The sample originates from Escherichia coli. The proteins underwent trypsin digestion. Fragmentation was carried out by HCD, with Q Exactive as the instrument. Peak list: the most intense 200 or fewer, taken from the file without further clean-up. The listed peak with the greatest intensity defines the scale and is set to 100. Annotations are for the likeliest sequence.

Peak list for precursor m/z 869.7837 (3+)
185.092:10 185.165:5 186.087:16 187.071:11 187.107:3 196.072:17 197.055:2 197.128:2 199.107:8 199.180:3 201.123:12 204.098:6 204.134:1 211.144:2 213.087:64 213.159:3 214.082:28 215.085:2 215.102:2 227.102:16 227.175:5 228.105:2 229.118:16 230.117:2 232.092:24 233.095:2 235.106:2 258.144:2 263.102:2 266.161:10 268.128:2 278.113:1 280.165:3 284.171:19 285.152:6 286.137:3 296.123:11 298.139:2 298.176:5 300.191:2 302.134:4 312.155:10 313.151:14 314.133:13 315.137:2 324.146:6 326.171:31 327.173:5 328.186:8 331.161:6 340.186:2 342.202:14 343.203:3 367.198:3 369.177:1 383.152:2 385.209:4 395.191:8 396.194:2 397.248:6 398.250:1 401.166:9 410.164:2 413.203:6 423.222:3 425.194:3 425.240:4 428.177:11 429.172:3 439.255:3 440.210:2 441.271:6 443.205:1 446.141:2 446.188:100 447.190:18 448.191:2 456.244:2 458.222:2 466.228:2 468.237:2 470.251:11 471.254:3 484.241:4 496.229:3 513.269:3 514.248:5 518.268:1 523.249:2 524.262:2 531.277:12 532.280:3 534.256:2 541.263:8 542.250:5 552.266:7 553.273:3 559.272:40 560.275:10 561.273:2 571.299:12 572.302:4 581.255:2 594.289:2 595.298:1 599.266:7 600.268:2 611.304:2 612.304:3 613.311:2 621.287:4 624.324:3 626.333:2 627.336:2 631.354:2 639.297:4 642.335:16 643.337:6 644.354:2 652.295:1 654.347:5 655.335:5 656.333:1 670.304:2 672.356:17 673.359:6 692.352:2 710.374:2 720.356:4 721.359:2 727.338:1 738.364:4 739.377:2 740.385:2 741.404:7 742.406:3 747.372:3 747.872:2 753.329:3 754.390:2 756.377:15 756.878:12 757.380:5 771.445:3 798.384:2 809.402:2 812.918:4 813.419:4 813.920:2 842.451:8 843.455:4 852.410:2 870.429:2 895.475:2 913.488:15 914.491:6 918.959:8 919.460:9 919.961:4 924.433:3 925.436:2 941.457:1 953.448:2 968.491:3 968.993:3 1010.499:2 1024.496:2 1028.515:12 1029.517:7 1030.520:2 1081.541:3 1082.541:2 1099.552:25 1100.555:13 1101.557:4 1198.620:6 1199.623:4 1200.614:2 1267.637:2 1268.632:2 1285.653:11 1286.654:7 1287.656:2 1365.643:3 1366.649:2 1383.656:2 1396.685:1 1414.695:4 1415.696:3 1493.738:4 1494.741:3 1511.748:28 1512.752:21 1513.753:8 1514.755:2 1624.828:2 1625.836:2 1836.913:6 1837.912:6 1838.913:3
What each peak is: internal-PD-CO (185.092), internal-LV-CO (185.165), internal-AD (187.071), internal-SV (187.107), internal-VP (197.128), internal-PE-CO (199.107), internal-IL-CO (199.180), internal-TV (201.123), a2 (204.098), internal-LP (211.144), internal-PD (213.087), internal-LV (213.159), b2-H2O (214.082), b2-H2O isotope (215.085), internal-VD (215.102), internal-PE (227.102), internal-IL (227.175), internal-PE isotope (228.105), internal-DI (229.118), b2 (232.092), b2 isotope (233.095), internal-SVA (258.144), y2-H2O (266.161), y2 (284.171), internal-PES-H2O (296.123), internal-SVD (302.134), internal-VPD (312.155), b3-H2O (313.151), internal-PES (314.133), internal-PES isotope (315.137), internal-WH (324.146), internal-PDL (326.171), internal-PDL isotope (327.173), internal-VDI (328.186), b3 (331.161), internal-LPE (340.186), internal-DIL (342.202), internal-DIL isotope (343.203), internal-PESV (413.203), internal-PDLP (423.222), internal-TWH (425.194), internal-LVPD (425.240), b4-H2O (428.177), internal-VDIL (441.271), b4 (446.188), b4 isotope (447.190), b4 2nd isotope (448.191), y3 (470.251), y3 isotope (471.254), internal-PESVA (484.241), internal-ATWH (496.229), a5 (531.277), a5 isotope (532.280), b5-H2O (541.263), internal-PDLPE (552.266), internal-PDLPE isotope (553.273), b5 (559.272), b5 isotope (560.275), b5 2nd isotope (561.273), y4 (571.299), y4 isotope (572.302), internal-PESVAD (599.266), internal-PESVAD isotope (600.268), y5-H2O (624.324), internal-PDLPES (639.297), y5 (642.335), y5 isotope (643.337), b6-H2O (654.347), b6 (672.356), b6 isotope (673.359), y6 (741.404), y6 isotope (742.406), y14-H2O 2+ (747.372), y14-H2O 2+ isotope (747.872), y14 2+ (756.377), y14 2+ isotope (756.878), y14 2+ 2nd isotope (757.380), y15 2+ (812.918), y15 2+ isotope (813.419), y15 2+ 2nd isotope (813.920), y7 (842.451), y7 isotope (843.455), y8-H2O (895.475), y8 (913.488), y8 isotope (914.491), y17 2+ (918.959), y17 2+ isotope (919.460), y17 2+ 2nd isotope (919.961), y18 2+ (968.491), y18 2+ isotope (968.993), y9-H2O (1010.499), y9 (1028.515), y9 isotope (1029.517), y9 2nd isotope (1030.520), y10-H2O (1081.541), y10-H2O isotope (1082.541), y10 (1099.552), y10 isotope (1100.555), y10 2nd isotope (1101.557), y11 (1198.620), y11 isotope (1199.623), y12-H2O (1267.637), y12-H2O isotope (1268.632), y12 (1285.653), y12 isotope (1286.654), y12 2nd isotope (1287.656), y13-H2O (1396.685), y13 (1414.695), y13 isotope (1415.696), y14-H2O (1493.738), y14-H2O isotope (1494.741), y14 (1511.748), y14 isotope (1512.752), y14 2nd isotope (1513.753), y14 3rd isotope (1514.755), y15 (1624.828), y15 isotope (1625.836), y17 (1836.913), y17 isotope (1837.912), y17 2nd isotope (1838.913)
Peptide call: (cam)-SSVDILVPDLPESVADATVATWHK
Chance of being right: 75%